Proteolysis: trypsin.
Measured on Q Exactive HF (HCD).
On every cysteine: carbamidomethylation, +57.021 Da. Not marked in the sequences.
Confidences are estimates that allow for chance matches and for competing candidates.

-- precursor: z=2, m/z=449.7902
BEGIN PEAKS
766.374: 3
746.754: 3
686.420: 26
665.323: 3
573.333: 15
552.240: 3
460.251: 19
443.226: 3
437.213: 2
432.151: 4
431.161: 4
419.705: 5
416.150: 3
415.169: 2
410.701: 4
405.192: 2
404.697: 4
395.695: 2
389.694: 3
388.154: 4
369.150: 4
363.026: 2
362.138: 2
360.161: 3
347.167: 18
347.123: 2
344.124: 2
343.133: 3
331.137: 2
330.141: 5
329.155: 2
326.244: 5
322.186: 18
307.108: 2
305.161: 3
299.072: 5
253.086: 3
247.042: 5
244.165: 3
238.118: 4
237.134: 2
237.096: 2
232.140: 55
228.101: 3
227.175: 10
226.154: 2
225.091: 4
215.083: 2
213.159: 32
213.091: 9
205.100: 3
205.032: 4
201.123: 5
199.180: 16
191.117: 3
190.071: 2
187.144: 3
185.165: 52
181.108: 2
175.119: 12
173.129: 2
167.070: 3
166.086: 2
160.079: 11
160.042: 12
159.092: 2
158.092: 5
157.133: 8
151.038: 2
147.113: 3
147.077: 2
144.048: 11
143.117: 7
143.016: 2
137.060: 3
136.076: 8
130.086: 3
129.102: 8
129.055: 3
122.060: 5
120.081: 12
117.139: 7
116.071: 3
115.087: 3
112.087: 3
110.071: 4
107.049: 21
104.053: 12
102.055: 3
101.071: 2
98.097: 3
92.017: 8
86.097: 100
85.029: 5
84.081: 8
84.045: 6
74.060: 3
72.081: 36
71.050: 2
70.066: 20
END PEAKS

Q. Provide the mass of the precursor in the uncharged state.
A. 897.566 Da, from (m/z − 1.00728) × 2.

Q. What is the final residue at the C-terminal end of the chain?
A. Arginine, i.e. R.

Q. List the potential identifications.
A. VIIILN[+0.9840]GR
Confidence: 99%

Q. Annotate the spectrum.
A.
imm L/I: 86.097
y2: 232.140
a2: 185.165
imm V: 72.081
b2: 213.159
y6: 686.420
y4: 460.251
y3: 347.167
int. II-CO: 199.180
y5: 573.333
y1: 175.119
int. II: 227.175
b3: 326.244
y1-NH3: 158.092
y3-NH3: 330.141
y4-NH3: 443.226
imm R-NH3: 112.087
y3-H2O: 329.155

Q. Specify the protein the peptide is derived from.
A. 60S ribosomal protein L27 (PF3D7_1460700, Q8IKM5), residues 10 to 17.

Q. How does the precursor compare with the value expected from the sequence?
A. The m/z should be 449.7897 in theory, so the error is +1.2 ppm.

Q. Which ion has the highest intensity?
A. It is imm L/I at m/z 86.097: the immonium ion of leucine or isoleucine.

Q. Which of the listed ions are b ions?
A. b2 and b3.